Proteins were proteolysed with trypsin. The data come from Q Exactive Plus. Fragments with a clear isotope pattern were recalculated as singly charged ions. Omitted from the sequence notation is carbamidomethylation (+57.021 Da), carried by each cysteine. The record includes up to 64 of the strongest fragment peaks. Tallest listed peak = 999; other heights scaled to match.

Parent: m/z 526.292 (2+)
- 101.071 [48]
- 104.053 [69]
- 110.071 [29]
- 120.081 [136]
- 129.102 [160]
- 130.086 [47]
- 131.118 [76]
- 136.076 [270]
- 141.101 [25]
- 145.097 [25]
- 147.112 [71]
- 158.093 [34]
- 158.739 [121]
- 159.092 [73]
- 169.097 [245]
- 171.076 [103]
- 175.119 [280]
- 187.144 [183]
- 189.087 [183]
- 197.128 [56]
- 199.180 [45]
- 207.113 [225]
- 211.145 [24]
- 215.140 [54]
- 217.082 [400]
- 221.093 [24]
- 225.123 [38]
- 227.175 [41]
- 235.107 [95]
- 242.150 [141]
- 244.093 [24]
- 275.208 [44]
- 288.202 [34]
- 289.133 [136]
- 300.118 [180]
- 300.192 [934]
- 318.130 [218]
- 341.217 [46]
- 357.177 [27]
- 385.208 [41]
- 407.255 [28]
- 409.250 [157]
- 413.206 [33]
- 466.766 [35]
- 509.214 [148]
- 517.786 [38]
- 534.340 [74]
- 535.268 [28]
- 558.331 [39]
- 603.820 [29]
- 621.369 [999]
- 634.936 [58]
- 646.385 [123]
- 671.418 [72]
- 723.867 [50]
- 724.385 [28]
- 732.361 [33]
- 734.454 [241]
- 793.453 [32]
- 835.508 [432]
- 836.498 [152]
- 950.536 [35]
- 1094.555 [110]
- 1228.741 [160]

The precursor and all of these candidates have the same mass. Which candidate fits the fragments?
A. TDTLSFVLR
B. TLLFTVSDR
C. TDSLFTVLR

Option A. Matched fragment ions of the b and y series: 9 for A, 3 for B and 5 for C.

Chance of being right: 0.99
Annotation: 175.119 [y1 +R], 288.202 [y2 +L], 534.340 [y4 +FV], 621.369 [y5 +S], 734.454 [y6 +L], 835.508 [y7 +T], 950.536 [y8 +D], 217.082 [b2 +TD], 318.130 [b3 +T], 158.093 [y1-NH3], 409.250 [y7-H2O++], 466.766 [y8-H2O++], 300.118 [b3-H2O], 413.206 [b4-H2O], 189.087 [a2], 517.786 [prec-NH3++], 187.144 [internal TL-CO], 197.128 [internal TL-H2O], 207.113 [internal SF-CO], 215.140 [internal TL], 235.107 [internal SF], 120.081 [imm F]